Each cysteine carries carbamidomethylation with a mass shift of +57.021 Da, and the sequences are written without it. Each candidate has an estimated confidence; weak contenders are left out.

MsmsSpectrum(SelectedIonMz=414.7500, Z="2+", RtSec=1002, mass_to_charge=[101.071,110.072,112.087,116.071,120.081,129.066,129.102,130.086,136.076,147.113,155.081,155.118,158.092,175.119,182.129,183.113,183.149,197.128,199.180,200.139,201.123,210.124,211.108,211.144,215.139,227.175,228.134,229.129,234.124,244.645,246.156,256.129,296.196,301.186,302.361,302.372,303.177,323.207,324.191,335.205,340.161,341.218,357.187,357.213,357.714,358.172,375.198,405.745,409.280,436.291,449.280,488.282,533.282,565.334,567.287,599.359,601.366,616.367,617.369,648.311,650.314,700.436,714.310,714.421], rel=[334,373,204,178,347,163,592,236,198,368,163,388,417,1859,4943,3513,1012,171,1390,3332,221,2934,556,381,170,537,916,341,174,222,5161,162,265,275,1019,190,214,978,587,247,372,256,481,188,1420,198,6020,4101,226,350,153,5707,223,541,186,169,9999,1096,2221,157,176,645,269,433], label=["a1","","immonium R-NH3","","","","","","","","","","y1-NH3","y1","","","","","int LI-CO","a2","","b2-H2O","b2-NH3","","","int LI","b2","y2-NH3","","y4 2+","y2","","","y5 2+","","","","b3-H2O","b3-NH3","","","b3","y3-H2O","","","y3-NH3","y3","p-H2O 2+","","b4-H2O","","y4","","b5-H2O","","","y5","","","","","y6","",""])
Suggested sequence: QVLIEAR (confident, 99%)
Modified residues: none; Theoretical neutral mass: 827.4865 Da; Precursor mass error: -1.3 ppm; Intensity explained: 68%; Cleavages seen: 6 of 6; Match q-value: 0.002; Observed mass: 827.485 Da; Order not fixed by the main ion series: none

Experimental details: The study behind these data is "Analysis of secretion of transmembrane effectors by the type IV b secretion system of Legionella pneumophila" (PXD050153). The sample was taken from Legionella pneumophila. Enzymatic digestion was performed using trypsin. Acquisition: HCD on Q Exactive.